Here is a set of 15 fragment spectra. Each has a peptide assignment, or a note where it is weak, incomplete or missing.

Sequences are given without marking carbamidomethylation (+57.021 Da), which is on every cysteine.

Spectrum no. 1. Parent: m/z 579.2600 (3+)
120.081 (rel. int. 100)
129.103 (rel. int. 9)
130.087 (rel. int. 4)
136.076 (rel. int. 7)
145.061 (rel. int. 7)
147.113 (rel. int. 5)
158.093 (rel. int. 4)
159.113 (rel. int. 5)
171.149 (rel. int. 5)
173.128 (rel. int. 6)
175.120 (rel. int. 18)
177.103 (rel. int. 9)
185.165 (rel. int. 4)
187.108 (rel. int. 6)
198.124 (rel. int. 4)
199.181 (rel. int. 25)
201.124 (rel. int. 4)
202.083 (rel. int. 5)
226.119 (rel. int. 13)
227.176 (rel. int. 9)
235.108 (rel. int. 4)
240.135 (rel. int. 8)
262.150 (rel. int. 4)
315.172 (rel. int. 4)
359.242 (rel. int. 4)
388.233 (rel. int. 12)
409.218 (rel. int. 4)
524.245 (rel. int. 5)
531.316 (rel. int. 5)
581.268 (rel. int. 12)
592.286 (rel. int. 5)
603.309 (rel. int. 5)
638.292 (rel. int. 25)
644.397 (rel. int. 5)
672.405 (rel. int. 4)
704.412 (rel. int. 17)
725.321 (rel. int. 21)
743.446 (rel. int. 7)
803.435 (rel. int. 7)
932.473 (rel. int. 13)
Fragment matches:
120.08	Imm-F
638.29	y6
725.32	y7
175.12	y1
581.27	y5
240.14	b3-H2O
145.06	b2
173.13	internal-SL-CO
202.08	internal-SGG
524.25	y4
158.09	y1-NH3
409.22	y3
235.11	internal-FS
262.15	y2
315.17	b4
201.12	internal-SL
Matches:
* GSLGGGFSSGGFSGGS[Formyl]FSR | 85%
* something else | 15%
Calculated monoisotopic mass: 1734.7598 Da

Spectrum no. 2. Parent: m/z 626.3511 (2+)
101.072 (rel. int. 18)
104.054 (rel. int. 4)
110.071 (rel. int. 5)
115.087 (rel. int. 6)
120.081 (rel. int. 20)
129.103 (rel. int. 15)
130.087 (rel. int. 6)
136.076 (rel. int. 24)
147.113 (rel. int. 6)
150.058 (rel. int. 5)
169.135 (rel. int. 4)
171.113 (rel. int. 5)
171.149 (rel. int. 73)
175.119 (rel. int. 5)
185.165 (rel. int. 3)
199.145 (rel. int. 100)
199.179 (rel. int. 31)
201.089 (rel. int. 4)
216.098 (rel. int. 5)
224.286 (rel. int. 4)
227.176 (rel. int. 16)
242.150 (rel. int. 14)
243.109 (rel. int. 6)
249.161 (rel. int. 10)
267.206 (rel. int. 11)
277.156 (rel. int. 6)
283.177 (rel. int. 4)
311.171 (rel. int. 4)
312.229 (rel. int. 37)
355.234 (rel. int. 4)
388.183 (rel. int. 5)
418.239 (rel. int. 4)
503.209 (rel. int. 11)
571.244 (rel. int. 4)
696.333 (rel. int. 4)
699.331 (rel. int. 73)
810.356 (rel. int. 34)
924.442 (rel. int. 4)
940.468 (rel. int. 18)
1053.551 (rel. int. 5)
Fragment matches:
199.15	b2
699.33	y7
171.15	a2
312.23	b3
810.36	y8-NH3
199.18	internal-II-CO
101.07	Imm-Q
940.47	y9
227.18	internal-II
129.10	y1-H2O
242.15	internal-IQ
503.21	y5
147.11	y1
130.09	y1-NH3
388.18	y4
1053.55	y10
355.23	internal-IIQ
Matches:
* VVIIQPVDN[Ammonia-loss]GSK | 70%
* something else | 30%

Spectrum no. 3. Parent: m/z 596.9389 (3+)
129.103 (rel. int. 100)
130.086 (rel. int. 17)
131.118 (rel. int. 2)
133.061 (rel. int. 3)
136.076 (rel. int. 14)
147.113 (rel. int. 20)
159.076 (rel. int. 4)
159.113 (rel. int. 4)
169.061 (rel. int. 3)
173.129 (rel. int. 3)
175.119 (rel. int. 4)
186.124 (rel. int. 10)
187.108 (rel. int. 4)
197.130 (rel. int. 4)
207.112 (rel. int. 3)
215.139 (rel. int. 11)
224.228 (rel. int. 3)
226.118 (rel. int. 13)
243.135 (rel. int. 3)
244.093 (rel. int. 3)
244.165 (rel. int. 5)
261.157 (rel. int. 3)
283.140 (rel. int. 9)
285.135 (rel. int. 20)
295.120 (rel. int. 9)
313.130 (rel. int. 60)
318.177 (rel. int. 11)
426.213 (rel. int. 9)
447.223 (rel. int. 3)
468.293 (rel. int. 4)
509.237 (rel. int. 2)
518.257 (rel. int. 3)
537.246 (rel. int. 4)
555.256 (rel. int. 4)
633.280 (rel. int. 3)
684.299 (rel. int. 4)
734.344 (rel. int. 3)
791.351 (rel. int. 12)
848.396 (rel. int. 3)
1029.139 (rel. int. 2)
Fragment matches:
129.10	y1-H2O
313.13	b2
285.14	a2
147.11	y1
130.09	y1-NH3
791.35	y8
318.18	y3
215.14	internal-IE-CO
186.12	internal-GK
295.12	b2-H2O
426.21	b3
555.26	b4
159.08	internal-GT
537.25	b4-H2O
684.30	b5
447.22	y4
633.28	y6
243.14	internal-IE
261.16	y2
518.26	y5
509.24	internal-HIEE
Matches:
* [Formyl]-FHIEEEGKGTDAEGNK | 85%
* something else | 15%
Calculated monoisotopic mass: 1787.7962 Da

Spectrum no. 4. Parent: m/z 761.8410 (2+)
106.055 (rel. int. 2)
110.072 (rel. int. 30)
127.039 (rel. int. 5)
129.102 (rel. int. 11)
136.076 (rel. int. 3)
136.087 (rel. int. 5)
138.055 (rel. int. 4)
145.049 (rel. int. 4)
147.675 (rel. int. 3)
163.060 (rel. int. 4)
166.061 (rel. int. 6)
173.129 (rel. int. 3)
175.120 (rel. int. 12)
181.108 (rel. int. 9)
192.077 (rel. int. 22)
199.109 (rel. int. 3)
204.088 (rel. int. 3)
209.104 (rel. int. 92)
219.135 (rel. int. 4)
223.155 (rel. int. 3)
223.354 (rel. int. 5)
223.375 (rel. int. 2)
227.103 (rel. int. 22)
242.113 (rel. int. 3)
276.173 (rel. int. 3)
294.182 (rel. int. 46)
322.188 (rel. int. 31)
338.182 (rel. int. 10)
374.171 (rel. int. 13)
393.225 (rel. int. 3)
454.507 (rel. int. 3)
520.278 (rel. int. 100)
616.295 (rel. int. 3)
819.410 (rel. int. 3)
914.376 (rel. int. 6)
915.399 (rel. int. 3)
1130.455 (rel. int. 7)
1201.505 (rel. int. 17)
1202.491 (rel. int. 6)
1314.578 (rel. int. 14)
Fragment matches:
209.10	b2
322.19	b3
110.07	Imm-H
1201.51	y10
1314.58	y11
175.12	y1
338.18	y2
181.11	a2
1130.46	y9
914.38	y7
136.08	Imm-Y
393.23	b4
Matches:
* AHIASEACMAE[Methyl]YR | 75%
* something else | 25%

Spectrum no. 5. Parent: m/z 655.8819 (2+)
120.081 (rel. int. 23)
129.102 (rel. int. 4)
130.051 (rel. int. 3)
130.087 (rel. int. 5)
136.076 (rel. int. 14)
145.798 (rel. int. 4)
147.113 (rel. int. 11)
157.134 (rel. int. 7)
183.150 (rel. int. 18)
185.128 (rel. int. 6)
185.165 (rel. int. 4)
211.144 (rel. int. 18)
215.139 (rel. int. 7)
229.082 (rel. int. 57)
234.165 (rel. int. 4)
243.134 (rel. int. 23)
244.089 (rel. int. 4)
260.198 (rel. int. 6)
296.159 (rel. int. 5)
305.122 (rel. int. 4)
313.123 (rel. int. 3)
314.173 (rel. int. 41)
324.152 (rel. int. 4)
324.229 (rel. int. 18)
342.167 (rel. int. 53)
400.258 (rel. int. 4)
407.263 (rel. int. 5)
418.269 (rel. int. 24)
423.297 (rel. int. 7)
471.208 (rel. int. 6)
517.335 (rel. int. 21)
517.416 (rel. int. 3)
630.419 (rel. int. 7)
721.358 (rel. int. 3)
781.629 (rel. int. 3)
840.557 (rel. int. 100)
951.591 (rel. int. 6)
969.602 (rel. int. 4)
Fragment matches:
840.56	y8
229.08	b2
342.17	b3
314.17	a3
418.27	y4
243.13	internal-LE
517.34	y5
211.14	internal-PL
324.23	internal-PLL
183.15	internal-PL-CO
147.11	y1
630.42	y6
157.13	internal-AL-CO
215.14	internal-TL
423.30	internal-PLLV
951.59	y9-H2O
471.21	b4
185.13	internal-AL
260.20	y2
130.09	y1-NH3
324.15	b3-H2O
129.10	y1-H2O
400.26	y4-H2O
969.60	y9
130.05	a1
Matches:
* [Formyl]-EALEPLLVGTLK | 90%
Calculated monoisotopic mass: 1309.7493 Da

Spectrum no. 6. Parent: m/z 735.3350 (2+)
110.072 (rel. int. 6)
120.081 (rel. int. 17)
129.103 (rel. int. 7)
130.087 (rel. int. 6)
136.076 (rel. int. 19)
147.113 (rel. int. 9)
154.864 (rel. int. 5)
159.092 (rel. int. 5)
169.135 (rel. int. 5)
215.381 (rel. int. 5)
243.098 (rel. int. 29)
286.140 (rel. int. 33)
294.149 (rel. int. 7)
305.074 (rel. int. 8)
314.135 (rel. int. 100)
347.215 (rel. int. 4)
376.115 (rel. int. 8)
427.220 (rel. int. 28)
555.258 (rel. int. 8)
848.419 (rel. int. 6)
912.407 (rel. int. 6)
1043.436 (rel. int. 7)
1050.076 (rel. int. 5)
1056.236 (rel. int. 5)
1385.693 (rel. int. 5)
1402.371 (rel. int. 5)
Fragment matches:
314.14	b3
286.14	a3
243.10	b2
427.22	b4
120.08	Imm-F
147.11	y1
376.12	internal-MDE
555.26	y4
294.15	y2
129.10	y1-H2O
912.41	y7
848.42	y7-CH4SO
130.09	y1-NH3
Matches:
* [Formyl]-VDALMDEINFM[Oxidation]K | 90%
Calculated monoisotopic mass: 1468.6578 Da

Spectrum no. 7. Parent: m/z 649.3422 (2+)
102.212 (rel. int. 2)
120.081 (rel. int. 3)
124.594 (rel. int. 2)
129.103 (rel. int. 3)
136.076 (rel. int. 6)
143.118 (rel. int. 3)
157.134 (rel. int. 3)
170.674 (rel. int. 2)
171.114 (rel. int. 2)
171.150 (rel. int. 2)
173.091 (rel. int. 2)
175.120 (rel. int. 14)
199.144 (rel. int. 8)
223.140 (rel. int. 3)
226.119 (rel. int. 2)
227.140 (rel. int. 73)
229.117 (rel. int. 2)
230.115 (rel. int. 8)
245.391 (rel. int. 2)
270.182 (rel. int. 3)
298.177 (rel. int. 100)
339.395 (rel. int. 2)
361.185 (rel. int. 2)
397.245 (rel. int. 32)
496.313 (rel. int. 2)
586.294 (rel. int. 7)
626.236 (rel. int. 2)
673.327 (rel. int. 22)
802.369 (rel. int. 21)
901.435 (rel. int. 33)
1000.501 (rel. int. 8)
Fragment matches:
298.18	b3
227.14	b2
901.44	y8
397.25	b4
673.33	y6
802.37	y7
175.12	y1
1000.50	y9
199.14	a2
586.29	y5
143.12	internal-VA-CO
270.18	a3
226.12	internal-PQ
171.11	internal-VA
229.12	internal-VE
361.19	y3
496.31	b5
Matches:
* [Formyl]-VVAVVESPQGER | 85%
* something else | 15%
Calculated monoisotopic mass: 1296.6674 Da

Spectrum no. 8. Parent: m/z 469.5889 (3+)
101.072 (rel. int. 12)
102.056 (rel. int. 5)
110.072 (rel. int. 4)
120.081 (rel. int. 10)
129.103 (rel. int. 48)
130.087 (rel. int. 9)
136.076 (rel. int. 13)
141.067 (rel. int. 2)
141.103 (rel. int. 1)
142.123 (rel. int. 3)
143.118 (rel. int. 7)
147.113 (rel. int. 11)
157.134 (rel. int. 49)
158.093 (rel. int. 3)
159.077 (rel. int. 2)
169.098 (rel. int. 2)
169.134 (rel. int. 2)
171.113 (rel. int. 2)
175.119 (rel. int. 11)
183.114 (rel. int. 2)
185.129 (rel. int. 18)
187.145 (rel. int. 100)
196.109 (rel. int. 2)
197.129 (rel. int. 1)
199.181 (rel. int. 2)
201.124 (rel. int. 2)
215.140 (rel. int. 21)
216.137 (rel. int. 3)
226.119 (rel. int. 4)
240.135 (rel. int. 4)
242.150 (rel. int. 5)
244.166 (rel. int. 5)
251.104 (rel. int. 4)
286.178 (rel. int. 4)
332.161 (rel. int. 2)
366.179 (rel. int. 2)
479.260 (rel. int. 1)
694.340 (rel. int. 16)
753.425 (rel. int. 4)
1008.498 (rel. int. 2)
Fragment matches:
187.15	a2
157.13	internal-LA-CO
129.10	y1-H2O
215.14	b2
185.13	internal-LA
694.34	y6
136.08	Imm-Y
147.11	y1
130.09	y1-NH3
143.12	internal-LG-CO
242.15	internal-ALG
102.06	Imm-E
286.18	b3
216.14	y2-H2O
1008.50	y9
332.16	internal-PAY
169.10	internal-PA
171.11	internal-LG
141.10	internal-PA-CO
197.13	b2-H2O
Matches:
* TLALGEKPAYT[Formyl]SK | 25%
* TLALGEKPAYTS[Formyl]K | 10%
* something else | 65%
These differ only in where the modification sits.

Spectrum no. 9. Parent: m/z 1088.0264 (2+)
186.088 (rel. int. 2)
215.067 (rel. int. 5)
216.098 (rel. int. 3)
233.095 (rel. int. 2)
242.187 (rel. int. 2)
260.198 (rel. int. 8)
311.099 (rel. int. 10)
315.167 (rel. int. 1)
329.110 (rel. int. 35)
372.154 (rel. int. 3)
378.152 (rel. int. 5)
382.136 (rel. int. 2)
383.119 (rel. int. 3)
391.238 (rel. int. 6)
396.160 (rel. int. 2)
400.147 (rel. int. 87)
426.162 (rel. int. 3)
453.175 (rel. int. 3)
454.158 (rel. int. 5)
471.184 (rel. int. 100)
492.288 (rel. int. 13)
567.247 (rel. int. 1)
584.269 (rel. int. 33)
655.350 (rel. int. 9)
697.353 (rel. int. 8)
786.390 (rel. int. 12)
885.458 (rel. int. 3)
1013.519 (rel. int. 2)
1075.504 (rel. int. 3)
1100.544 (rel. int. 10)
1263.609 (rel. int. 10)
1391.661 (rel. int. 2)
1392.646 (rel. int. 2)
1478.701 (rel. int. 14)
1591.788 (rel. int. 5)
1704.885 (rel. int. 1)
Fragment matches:
471.18	b5
400.15	b4
329.11	b3
584.27	b6
1478.70	y12
492.29	y4
786.39	y6
311.10	b3-H2O
1100.54	y9
1263.61	y10
655.35	y5
697.35	b7
260.20	y2
391.24	y3
454.16	b5-NH3
1591.79	y13
215.07	b2
885.46	y7
216.10	internal-SQ
372.15	a4
453.18	b5-H2O
383.12	b4-NH3
1075.50	b10
382.14	b4-H2O
1391.66	y11
233.10	internal-TM
1013.52	y8
186.09	internal-AN
242.19	y2-H2O
396.16	internal-MYT
1704.89	y14
315.17	internal-SQV
567.25	b6-NH3
Matches:
* [Formyl]-DANAALLSQYSQVMYTMLK | 85%
* something else | 15%
Calculated monoisotopic mass: 2174.0388 Da

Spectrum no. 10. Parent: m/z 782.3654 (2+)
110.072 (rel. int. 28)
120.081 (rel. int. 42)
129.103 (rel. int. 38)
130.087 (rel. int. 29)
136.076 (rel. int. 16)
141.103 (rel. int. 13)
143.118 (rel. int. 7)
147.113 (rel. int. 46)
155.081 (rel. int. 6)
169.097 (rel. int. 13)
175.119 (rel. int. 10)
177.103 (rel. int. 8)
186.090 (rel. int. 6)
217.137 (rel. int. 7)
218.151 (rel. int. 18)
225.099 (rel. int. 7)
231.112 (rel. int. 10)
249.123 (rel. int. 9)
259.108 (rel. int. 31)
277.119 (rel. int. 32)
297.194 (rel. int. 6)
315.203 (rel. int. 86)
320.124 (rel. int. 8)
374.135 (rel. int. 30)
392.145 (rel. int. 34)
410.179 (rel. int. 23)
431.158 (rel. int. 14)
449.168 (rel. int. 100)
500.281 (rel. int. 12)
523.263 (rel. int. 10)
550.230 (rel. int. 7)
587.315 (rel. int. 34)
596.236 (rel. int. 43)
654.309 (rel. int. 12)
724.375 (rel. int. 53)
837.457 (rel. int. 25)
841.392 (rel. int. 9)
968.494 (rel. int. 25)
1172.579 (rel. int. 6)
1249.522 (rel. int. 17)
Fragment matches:
449.17	b4
315.20	y3
724.38	y7
147.11	y1
596.24	b5
120.08	Imm-F
129.10	y1-H2O
587.32	y6
392.15	b3
277.12	b2
259.11	b2-H2O
374.14	b3-H2O
130.09	y1-NH3
110.07	Imm-H
968.49	y9
837.46	y8
410.18	internal-HSGQ
218.15	y2
1249.52	b11
431.16	b4-H2O
141.10	internal-PA-CO
169.10	internal-PA
500.28	y5
249.12	a2
320.12	internal-DGF
225.10	internal-HS
297.19	y3-H2O
1172.58	y11
Matches:
* [Formyl]-FTDGFMIHSGQPAK | 90%
Calculated monoisotopic mass: 1562.7188 Da

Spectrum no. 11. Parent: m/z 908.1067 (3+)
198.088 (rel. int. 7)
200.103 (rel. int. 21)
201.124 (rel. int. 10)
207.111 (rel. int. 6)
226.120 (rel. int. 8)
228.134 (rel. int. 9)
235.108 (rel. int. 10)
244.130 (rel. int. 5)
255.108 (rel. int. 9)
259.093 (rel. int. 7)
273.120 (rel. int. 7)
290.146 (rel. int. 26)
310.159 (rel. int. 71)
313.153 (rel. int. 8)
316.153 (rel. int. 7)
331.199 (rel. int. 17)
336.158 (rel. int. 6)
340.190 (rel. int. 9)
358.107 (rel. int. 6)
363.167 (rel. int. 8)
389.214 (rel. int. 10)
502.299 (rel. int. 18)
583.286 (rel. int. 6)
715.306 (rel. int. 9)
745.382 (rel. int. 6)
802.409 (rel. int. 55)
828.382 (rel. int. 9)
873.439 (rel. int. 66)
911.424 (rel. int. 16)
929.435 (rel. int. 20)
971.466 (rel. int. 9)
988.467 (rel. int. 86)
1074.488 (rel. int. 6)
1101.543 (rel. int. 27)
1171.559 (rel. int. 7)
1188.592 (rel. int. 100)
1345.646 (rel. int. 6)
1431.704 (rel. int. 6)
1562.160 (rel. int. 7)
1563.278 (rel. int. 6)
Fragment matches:
1188.59	y11
988.47	y9
873.44	y8
802.41	y7
1101.54	y10
290.15	y2
200.10	internal-AQ
929.44	b7
502.30	y4
911.42	b7-H2O
201.12	internal-SI
389.21	y3
235.11	internal-YA
828.38	b6
715.31	b5
363.17	internal-YAQ
226.12	internal-SGV-H2O
273.12	y2-NH3
1171.56	y11-NH3
745.38	y6
1431.70	y14
583.29	internal-DK[Biotin]L
1074.49	b8-H2O
207.11	internal-YA-CO
244.13	internal-SGV
Matches:
* SSADK[Biotin]LTYAQSGVSIDAGNELVDR | 90%
Calculated monoisotopic mass: 2721.2916 Da

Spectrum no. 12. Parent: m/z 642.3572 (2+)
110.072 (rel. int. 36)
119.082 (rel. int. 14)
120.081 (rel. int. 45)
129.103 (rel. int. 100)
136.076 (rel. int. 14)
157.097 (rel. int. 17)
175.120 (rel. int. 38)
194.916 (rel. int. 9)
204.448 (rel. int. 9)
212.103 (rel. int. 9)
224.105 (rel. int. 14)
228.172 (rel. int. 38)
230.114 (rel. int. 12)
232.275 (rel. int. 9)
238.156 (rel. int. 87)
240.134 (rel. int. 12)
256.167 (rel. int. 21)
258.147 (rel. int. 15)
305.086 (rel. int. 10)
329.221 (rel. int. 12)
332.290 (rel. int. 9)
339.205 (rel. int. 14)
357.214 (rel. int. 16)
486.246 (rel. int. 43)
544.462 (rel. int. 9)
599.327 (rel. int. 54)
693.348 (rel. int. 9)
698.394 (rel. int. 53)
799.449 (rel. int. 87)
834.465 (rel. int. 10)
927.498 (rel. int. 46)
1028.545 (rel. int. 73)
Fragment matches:
129.10	a1
238.16	b2-H2O
799.45	y7
1028.55	y9
599.33	y5
698.39	y6
927.50	y8
486.25	y4
175.12	y1
228.17	a2
110.07	Imm-H
256.17	b2
157.10	b1
357.21	b3
339.21	b3-H2O
230.11	internal-TQ
329.22	a3
212.10	internal-TQ-H2O
Matches:
* [Formyl]-KVTQTVLSHSR | 80%
* K[Formyl]VTQTVLSHSR | 5%
* something else | 15%
These differ only in where the modification sits.

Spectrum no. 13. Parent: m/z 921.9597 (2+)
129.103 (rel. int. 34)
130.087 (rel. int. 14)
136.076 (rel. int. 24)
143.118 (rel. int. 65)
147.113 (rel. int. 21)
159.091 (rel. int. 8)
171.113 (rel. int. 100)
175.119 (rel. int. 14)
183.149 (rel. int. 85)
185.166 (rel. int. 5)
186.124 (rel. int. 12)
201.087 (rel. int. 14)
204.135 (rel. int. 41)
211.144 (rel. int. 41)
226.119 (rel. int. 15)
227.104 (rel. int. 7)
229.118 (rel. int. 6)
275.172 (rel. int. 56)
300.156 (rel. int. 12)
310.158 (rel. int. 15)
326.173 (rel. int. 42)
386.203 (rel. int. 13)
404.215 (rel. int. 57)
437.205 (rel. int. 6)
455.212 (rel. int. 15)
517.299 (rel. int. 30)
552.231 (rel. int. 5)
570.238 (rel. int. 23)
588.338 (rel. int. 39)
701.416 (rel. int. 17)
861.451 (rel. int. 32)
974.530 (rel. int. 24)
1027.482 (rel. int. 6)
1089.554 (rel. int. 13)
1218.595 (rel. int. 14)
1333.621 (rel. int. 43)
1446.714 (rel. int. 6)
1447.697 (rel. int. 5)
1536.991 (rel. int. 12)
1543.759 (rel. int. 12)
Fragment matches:
171.11	b2
183.15	internal-PL-CO
143.12	a2
404.22	y4
275.17	y3
1333.62	y12
326.17	internal-PLD
204.14	y2
211.14	internal-PL
588.34	y6
129.10	y1-H2O
861.45	y8
517.30	y5
974.53	y9
570.24	internal-PLDED
147.11	y1
701.42	y7
455.21	internal-EPLD
1218.60	y11
201.09	internal-AE
130.09	y1-NH3
386.20	y4-H2O
1089.55	y10
186.12	y2-H2O
1543.76	y14
300.16	b3
227.10	internal-EP
229.12	internal-LD
1446.71	y13
Matches:
* VAEPLDEDLCLAIEAGK | 99%
Calculated monoisotopic mass: 1841.9081 Da

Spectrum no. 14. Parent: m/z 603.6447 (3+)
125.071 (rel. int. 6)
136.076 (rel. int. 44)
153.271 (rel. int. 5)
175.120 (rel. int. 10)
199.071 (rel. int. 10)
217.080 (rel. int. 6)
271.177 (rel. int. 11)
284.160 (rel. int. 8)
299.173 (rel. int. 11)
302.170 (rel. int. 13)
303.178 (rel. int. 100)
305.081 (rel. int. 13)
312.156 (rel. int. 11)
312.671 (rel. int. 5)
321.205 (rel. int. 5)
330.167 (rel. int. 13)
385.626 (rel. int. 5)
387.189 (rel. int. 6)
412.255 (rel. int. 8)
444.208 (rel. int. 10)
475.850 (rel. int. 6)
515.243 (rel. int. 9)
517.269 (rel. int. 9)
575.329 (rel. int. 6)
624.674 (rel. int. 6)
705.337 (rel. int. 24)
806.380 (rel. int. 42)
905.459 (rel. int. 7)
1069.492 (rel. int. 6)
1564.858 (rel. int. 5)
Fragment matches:
303.18	y2
136.08	Imm-Y
806.38	y7
705.34	y6
302.17	a3
330.17	b3
312.16	b3-H2O
299.17	internal-LGGA
444.21	b5
175.12	y1
199.07	b2-H2O
517.27	y4
515.24	b6
905.46	y8
217.08	b2
387.19	b4
Matches:
* [Formyl]-STLGGAILYVTGMVDQR | 85%
* something else | 15%
Calculated monoisotopic mass: 1807.9138 Da

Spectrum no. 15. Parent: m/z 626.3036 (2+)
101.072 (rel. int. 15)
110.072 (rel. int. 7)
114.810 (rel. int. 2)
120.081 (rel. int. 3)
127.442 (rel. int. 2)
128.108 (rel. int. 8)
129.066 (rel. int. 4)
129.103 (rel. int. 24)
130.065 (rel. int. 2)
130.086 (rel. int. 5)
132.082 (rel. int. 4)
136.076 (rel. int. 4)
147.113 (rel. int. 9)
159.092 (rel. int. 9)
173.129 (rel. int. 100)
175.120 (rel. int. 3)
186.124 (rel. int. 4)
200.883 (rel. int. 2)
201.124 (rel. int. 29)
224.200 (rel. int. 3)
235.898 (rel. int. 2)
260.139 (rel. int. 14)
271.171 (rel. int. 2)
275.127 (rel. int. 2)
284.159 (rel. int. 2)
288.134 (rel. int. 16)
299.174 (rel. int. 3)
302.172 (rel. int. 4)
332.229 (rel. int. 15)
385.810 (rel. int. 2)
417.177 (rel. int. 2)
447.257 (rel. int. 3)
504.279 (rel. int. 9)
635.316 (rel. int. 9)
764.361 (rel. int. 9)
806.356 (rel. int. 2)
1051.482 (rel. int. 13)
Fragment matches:
173.13	a2
201.12	b2
129.10	y1-H2O
288.13	internal-TW
332.23	y3
260.14	internal-TW-CO
1051.48	y9
764.36	y7
159.09	Imm-W
635.32	y6
504.28	y5
147.11	y1
130.09	y1-NH3
302.17	b3
186.12	internal-GK
447.26	y4
284.16	b3-H2O
417.18	internal-TWE
Matches:
* TVTWEMGN[Deamidated]GKK | 99%
Calculated monoisotopic mass: 1250.5965 Da

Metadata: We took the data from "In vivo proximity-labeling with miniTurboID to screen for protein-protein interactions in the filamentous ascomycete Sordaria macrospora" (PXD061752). The biological material was derived from Sordaria macrospora. Mycelium grown 3 days in BMM, biotin pulse; lysis, Strep-Tactin affinity capture of biotinylated proteins, SDS-PAGE, in-gel trypsin digestion, C18 StageTips; nanoLC C18 on Q Exactive HF, data-dependent top10 HCD; MaxQuant LFQ. Proteins were proteolysed with trypsin. Run on Q Exactive HF. Note that fragments of known charge are reported as if singly charged.